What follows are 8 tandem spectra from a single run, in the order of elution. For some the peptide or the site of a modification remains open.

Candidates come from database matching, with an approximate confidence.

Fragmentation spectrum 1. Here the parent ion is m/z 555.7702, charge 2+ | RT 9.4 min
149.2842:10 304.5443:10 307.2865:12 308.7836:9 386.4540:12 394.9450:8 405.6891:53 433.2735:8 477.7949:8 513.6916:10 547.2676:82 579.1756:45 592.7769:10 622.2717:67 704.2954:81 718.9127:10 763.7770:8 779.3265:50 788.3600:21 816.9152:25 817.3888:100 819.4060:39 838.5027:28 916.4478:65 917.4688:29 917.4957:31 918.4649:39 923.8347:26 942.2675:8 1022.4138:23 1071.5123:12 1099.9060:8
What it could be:
1) GHVIY[Phospho]EGKK (strong, 95%)
Mods: phosphorylation on Y5
Calculated mass: 1109.5271 Da
Mass error: -1.1 ppm
Bonds covered: 4 of 8
Annotated peaks: 547.2676 p-NH3²⁺, 704.2954 y5, 779.3265 b6, 817.3888 y6, 916.4478 y7

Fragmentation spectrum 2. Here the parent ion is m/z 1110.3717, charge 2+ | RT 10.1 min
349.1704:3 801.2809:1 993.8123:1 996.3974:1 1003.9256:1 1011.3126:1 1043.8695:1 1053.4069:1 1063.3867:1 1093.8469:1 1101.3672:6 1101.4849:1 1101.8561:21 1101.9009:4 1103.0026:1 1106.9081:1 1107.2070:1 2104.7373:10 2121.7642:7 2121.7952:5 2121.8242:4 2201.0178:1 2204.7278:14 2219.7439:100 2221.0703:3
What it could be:
1) QNGSNDSDRY[Phospho]S[Phospho]DNEEDSK (very weak, 15%)
2) QNGSNDS[Phospho]DRY[Phospho]SDNEEDSK (very weak, 10%)
3) QNGS[Phospho]NDSDRY[Phospho]SDNEEDSK (very weak, 10%)
4) QNGS[Phospho]NDSDRYS[Phospho]DNEEDSK (very weak, 10%)
Annotated peaks, taking the likeliest candidate: 349.1704 y3, 993.8123 b16²⁺, 1101.3672 p-H2O²⁺, 1101.8561 p-NH3²⁺, 2219.7439 p

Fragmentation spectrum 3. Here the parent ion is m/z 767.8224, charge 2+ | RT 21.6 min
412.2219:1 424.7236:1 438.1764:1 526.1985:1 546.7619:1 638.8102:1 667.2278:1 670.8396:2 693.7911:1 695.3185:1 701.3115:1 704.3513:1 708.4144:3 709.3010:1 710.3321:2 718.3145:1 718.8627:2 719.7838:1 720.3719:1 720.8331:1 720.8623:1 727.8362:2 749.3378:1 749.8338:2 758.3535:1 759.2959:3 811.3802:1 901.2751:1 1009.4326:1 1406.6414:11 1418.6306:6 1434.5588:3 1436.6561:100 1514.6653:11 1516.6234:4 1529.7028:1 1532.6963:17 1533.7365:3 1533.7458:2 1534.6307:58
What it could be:
1) [Gln->pyro-Glu]-QYAENYTRPSS[Phospho]R (very weak, 30%)
2) [Gln->pyro-Glu]-QYAENYTRPS[Phospho]SR (very weak, 30%)
Annotated peaks, taking the likeliest candidate: 424.7236 y7-H3PO4²⁺, 526.1985 y4, 759.2959 p-NH3²⁺, 1009.4326 b8, 1534.6307 p

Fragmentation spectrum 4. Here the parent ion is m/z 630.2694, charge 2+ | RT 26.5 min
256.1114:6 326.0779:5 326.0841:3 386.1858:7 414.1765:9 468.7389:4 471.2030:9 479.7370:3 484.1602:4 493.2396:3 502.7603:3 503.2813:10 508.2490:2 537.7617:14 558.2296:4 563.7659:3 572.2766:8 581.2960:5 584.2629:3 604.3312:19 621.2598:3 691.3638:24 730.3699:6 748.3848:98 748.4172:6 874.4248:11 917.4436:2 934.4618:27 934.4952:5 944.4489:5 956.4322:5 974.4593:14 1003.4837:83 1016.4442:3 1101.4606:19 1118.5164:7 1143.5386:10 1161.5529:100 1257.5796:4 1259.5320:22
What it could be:
1) SAS[Phospho]WGSTDQLK (very strong, 99%)
Mods: phosphorylation on S3
Calculated mass: 1258.5231 Da
Mass error: +0.9 ppm
Bonds covered: 6 of 10
Annotated peaks: 326.0779 b3, 414.1765 b4-H3PO4, 471.2030 b5-H3PO4, 503.2813 y4, 537.7617 y10-H3PO4²⁺, 558.2296 b6-H3PO4, 604.3312 y5, 621.2598 p-H2O²⁺, 691.3638 y6, 730.3699 y7-H2O, 748.3848 y7, 917.4436 y8-NH3, 934.4618 y8, 1003.4837 y9-H3PO4, 1101.4606 y9, 1259.5320 p

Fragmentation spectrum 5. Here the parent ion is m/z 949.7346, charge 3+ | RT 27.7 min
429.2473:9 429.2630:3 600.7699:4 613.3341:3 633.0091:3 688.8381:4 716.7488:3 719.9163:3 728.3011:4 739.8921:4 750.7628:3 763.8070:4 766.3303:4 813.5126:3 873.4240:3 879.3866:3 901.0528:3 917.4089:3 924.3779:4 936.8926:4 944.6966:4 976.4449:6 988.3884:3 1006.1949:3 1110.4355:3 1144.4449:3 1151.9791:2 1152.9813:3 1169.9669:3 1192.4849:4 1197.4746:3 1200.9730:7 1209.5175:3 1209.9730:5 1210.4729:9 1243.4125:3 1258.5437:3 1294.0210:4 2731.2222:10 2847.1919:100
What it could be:
1) FLADEDREPGSS[Phospho]ASSDTEEDSLPANK (very weak, 25%)
2) FLADEDREPGS[Phospho]SASSDTEEDSLPANK (very weak, 20%)
3) FLADEDREPGSSASS[Phospho]DTEEDSLPANK (very weak, 20%)
4) FLADEDREPGSSAS[Phospho]SDTEEDSLPANK (very weak, 15%)
Annotated peaks, taking the likeliest candidate: 429.2473 y4, 600.7699 b11-NH3²⁺, 728.3011 b13²⁺, 766.3303 b15-H3PO4²⁺, 873.4240 y8, 976.4449 b8, 1144.4449 b21-H2O²⁺, 1151.9791 y22-H3PO4²⁺, 1192.4849 y22-NH3²⁺, 1200.9730 y22²⁺, 1209.5175 b23-H3PO4²⁺, 1209.9730 b22²⁺, 1210.4729 b22²⁺ M+1, 1294.0210 b24²⁺, 2847.1919 p

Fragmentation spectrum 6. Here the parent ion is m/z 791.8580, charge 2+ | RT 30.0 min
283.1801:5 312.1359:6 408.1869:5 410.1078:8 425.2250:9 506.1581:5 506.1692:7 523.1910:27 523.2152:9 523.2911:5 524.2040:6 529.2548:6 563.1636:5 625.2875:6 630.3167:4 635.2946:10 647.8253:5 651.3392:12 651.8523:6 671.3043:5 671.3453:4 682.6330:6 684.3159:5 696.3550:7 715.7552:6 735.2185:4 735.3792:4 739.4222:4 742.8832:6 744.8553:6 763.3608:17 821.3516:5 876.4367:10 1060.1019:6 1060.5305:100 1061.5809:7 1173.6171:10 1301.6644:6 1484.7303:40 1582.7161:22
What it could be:
1) S[Phospho]GGQLPSLQEETTR (strong, 90%)
Mods: phosphorylation on S1
Calculated mass: 1581.7036 Da
Mass error: -1.3 ppm
Bonds covered: 6 of 13
Annotated peaks: 312.1359 b4-H3PO4, 410.1078 b4, 506.1692 b5-NH3, 523.1910 b5, 635.2946 y5, 651.3392 y11²⁺, 671.3453 y12-NH3²⁺, 684.3159 PSLQEE internal, 742.8832 p-H3PO4²⁺, 763.3608 y6, 876.4367 y7, 1060.5305 y9, 1173.6171 y10, 1301.6644 y11, 1582.7161 p

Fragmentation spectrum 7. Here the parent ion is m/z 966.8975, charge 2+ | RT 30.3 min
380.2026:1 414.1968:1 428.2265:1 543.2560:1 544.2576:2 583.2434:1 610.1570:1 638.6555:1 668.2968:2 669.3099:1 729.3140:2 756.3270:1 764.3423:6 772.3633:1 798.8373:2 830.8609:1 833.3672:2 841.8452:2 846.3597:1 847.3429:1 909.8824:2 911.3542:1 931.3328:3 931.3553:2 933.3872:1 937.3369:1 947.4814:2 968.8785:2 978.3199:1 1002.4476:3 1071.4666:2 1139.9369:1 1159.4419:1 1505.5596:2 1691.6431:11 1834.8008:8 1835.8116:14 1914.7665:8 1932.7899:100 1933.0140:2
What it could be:
1) LQWDGSSDLS[Phospho]PSDSGSSK (strong, 90%)
Mods: phosphorylation on S10
Calculated mass: 1931.7786 Da
Mass error: +1.0 ppm
Bonds covered: 6 of 17
Annotated peaks: 428.2265 b3, 543.2560 b4, 583.2434 b5-NH3, 669.3099 b6-H2O, 756.3270 b7-H2O, 764.3423 y8, 833.3672 y9-H3PO4, 931.3328 y9, 1002.4476 b9, 1071.4666 b10-H3PO4, 1159.4419 y11, 1505.5596 y15, 1691.6431 y16, 1932.7899 p

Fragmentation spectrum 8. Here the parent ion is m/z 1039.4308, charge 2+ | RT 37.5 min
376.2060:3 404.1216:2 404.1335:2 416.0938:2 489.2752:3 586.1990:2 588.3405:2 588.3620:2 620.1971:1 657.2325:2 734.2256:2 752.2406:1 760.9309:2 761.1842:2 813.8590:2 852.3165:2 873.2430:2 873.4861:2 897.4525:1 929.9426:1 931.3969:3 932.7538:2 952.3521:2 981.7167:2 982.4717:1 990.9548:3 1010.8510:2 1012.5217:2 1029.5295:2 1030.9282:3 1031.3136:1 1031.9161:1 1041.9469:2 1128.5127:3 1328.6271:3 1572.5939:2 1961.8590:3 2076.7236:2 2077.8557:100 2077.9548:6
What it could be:
1) SEC[Carbamidomethyl]QDMSLSS[Phospho]PTSVLGGSR (weak, 40%)
2) SEC[Carbamidomethyl]QDMS[Phospho]LSSPTSVLGGSR (very weak, 30%)
3) SEC[Carbamidomethyl]QDMSLS[Phospho]SPTSVLGGSR (very weak, 20%)
Annotated peaks, taking the likeliest candidate: 489.2752 y5, 588.3405 y6, 620.1971 b5, 734.2256 b6-NH3, 873.4861 y9, 931.3969 y17²⁺, 1029.5295 y11-H3PO4, 1030.9282 p-NH3²⁺, 2077.8557 p

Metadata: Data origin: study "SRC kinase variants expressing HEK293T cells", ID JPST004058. Species of origin: Homo sapiens. Sample details: strain: HEK293T; material: cell lysate; extract: TiO2 phosphopeptide enrichment. The proteins were cleaved with trypsin.